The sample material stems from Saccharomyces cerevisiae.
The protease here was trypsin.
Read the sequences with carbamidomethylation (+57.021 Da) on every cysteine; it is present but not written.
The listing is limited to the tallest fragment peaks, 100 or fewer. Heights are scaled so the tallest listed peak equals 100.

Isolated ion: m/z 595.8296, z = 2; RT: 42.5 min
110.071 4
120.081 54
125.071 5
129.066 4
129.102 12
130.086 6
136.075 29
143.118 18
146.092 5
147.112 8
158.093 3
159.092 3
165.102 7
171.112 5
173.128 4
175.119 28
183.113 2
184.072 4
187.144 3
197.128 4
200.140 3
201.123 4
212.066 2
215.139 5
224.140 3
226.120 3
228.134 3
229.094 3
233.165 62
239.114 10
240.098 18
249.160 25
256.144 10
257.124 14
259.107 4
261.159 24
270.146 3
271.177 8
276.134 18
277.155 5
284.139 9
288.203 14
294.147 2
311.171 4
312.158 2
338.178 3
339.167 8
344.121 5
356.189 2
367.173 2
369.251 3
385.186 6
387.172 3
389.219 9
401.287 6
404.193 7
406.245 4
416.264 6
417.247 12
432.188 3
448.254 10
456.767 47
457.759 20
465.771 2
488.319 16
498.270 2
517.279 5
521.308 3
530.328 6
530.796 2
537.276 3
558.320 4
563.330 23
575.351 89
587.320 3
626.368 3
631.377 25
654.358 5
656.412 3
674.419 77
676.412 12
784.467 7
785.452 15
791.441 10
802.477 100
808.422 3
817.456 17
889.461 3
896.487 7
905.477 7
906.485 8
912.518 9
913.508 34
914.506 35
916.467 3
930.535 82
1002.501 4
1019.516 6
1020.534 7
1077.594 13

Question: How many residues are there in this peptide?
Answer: Residue count: 10.

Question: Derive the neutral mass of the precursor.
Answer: The value is 1189.645 Da, the product of (m/z − 1.00728) and 2.

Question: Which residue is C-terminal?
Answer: Lysine (K)

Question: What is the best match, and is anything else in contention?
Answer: {"IYPWTLGVNK": "99%"}

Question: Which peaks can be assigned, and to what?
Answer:
| m/z | ion |
|---|---|
| 914.506 | y8 |
| 136.075 | immonium Y |
| 249.160 | a2 |
| 631.377 | y6 |
| 261.159 | y2 |
| 457.759 | y8^2+ |
| 817.456 | y7 |
| 129.102 | y1-H2O |
| 417.247 | y4 |
| 147.112 | y1 |
| 896.487 | y8-H2O |
| 530.328 | y5 |
| 130.086 | y1-NH3 |
| 277.155 | b2 |
| 159.092 | immonium W |
| 587.320 | precursor-NH3^2+ |

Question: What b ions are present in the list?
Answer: b2.